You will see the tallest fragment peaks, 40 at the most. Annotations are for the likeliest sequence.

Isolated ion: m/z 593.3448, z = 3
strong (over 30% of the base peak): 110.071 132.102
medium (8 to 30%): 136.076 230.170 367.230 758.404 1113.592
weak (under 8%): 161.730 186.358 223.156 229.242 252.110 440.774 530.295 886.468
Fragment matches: 132.102 y1; 367.230 b1; 530.295 b2; 758.404 b4; 886.468 b5; 1113.592 b7; 252.110 internal NH; 110.071 immonium H; 136.076 immonium Y; 230.170 tag ion
Leading candidate: [TMT6plex]-HYLDQLNHILGIL 99%
Mods: a TMT 6/10/11-plex tag on the N-terminus
Matched intensity: 91%
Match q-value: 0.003
Specificity: one end was not made by the enzyme
Stretches of unproven order: L3-D4, L6-N7, H8-I12

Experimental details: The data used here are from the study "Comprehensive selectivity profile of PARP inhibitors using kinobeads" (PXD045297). Sample: Homo sapiens. For digestion, trypsin was used.